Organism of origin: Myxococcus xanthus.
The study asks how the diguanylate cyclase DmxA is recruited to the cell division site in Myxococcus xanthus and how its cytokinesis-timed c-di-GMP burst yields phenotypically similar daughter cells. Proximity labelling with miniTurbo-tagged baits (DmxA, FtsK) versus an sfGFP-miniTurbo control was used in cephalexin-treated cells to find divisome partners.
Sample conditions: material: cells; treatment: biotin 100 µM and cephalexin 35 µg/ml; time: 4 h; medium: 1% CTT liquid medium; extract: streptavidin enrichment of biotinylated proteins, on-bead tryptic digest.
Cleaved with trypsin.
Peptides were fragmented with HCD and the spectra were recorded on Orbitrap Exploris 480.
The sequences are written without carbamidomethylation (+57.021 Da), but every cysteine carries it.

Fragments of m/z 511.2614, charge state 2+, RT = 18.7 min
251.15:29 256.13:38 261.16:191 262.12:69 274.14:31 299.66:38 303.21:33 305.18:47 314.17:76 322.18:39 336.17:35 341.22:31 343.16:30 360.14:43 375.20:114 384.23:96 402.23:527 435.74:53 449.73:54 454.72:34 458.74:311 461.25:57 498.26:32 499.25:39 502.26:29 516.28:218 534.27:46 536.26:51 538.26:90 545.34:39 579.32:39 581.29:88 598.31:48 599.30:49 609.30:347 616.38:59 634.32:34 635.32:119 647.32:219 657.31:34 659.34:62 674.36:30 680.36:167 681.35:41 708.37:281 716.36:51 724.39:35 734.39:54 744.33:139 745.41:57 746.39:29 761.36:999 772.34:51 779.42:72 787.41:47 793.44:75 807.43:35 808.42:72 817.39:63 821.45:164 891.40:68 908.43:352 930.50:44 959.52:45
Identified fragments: 256.13 -> int. PTG, 261.16 -> b2, 262.12 -> int. FN, 305.18 -> y3, 360.14 -> int. NMN, 375.20 -> b3, 384.23 -> y4-H2O, 402.23 -> y4, 454.72 -> y8++, 498.26 -> y5-H2O, 499.25 -> y5-NH3, 502.26 -> precursor-H2O++, 516.28 -> y5, 647.32 -> y6, 744.33 -> y7-NH3, 761.36 -> y7, 891.40 -> y8-NH3, 908.43 -> y8
Ranking:
1) LFNMNPTGK: almost certain, 99%
Modified residues: none; Molecular formula: C45H72N12O13S; Theoretical neutral mass: 1020.5063 Da; Mass error: +2.0 ppm; Explained intensity: 49%; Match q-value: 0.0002; Observed mass: 1020.508 Da
Looks chimeric with: AEIVASFER, 2+, precursor 511.27. Ions: 314.17 -> b3, 538.26 -> y4, 609.30 -> y5, 708.37 -> y6, 821.45 -> y7